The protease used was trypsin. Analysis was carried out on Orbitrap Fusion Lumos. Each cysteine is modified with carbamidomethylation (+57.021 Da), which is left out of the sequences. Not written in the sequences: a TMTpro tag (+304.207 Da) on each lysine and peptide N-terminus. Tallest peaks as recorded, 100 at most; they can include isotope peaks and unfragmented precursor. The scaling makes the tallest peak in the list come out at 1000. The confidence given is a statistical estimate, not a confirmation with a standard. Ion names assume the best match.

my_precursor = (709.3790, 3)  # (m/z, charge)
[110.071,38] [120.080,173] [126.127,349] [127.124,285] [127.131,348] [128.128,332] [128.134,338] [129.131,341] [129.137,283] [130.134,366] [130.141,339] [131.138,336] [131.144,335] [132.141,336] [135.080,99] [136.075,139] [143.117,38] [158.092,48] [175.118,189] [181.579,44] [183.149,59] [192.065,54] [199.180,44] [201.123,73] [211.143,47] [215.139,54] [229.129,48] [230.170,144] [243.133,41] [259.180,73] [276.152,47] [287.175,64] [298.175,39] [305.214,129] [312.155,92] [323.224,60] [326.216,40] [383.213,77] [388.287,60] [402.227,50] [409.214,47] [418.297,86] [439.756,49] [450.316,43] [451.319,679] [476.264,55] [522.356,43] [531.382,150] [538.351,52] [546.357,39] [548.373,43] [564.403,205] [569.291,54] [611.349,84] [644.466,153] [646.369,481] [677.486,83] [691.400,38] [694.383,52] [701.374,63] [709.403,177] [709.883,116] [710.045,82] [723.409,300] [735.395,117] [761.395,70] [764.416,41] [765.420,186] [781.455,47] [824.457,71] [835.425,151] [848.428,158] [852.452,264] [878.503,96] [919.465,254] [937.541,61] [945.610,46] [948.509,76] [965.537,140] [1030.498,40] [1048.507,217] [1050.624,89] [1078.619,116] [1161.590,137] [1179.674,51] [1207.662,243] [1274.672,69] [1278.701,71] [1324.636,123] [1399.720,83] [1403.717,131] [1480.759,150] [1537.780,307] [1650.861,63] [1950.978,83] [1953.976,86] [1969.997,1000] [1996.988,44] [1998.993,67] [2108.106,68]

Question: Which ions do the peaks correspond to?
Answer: y(1) = 175.118, y(4) = 476.264, y(6) = 646.369, y(7) = 761.395, y(8) = 848.428, y(9) = 919.465, y(10) = 1048.507, y(11) = 1161.590, y(12) = 1274.672, y(13) = 1403.717, b(3) = 723.409, b(4) = 852.452, b(5) = 965.537, b(6) = 1078.619, b(7) = 1207.662, b(8) = 1278.701, b(10) = 1480.759, b(11) = 1537.780, b(12) = 1650.861, y(1)-NH3 = 158.092, y(2)-NH3 = 229.129, y(10)-H2O = 1030.498, b(4)-NH3 = 835.425, b(5)-NH3 = 948.509, a(4) = 824.457, a(5) = 937.541, a(6) = 1050.624, a(7) = 1179.674, Imm-F = 120.080, cleaved tag = 305.214, reporter ion = 126.127, reporter ion = 127.124, reporter ion = 127.131, reporter ion = 128.128, reporter ion = 128.134, reporter ion = 129.131, reporter ion = 129.137, reporter ion = 130.134, reporter ion = 130.141, reporter ion = 131.138, reporter ion = 131.144, reporter ion = 132.141

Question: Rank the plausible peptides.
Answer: RFDEILEASDGIMVAR (prob. 99%)
Likely also present: FGANAILGVSLAVCK, 3+, precursor 710.09. Ions: y(1) = 451.319, y(2) = 611.349, b(4) = 694.383, b(5) = 765.420, y(4) = 781.455, b(6) = 878.503